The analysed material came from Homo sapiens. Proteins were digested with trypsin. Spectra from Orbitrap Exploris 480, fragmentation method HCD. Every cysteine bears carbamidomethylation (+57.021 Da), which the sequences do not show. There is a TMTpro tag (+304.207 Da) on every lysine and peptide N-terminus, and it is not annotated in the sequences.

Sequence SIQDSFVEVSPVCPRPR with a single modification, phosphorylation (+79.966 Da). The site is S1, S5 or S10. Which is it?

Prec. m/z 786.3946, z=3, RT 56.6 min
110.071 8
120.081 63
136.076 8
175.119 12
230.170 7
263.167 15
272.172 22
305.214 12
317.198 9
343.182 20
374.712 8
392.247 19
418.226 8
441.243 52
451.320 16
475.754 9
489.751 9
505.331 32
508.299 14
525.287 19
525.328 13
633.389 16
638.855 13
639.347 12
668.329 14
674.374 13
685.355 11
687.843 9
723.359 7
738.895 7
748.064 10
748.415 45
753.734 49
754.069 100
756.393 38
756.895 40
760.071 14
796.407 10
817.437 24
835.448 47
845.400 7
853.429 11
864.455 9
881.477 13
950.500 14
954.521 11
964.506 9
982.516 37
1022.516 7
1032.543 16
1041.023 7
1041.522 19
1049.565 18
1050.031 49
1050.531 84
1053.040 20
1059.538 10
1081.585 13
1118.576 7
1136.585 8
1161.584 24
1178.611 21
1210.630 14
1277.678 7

The site that agrees with b5 at 835.448, b6 at 982.516 and b8 at 1210.630 is S10 and not S5. There is a fit between b4 at 748.415, b5 at 835.448 and b6 at 982.516 and S10, and none between b4 at 748.415, b5 at 835.448 and b6 at 982.516 and S1. Position of the modification: S10. Written out: SIQDSFVEVS[Phospho]PVCPRPR.

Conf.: 99%
Marked peaks:
120.08  immonium F
175.12  y1
263.17  y4^2+
272.17  y2
305.21  intact tag
343.18  y5^2+
392.25  b1
441.24  y7^2+
475.75  y8-H3PO4^2+
505.33  b2
508.30  y4-NH3
525.29  y9-H3PO4^2+
525.33  y4
633.39  b3
639.35  y11-H3PO4^2+
668.33  y5-NH3
685.36  y5
748.42  b4
753.73  precursor-H3PO4^3+
754.07  precursor-H3PO4^3+ 13C
756.39  y13-H3PO4^2+
756.90  y13-H3PO4^2+ 13C
817.44  b5-H2O
835.45  b5
864.46  y7-NH3
881.48  y7
950.50  y8-H3PO4
954.52  a6
964.51  b6-H2O
982.52  b6
1049.57  y9-H3PO4
1081.59  b7
1178.61  y10-H3PO4
1210.63  b8
1277.68  y11-H3PO4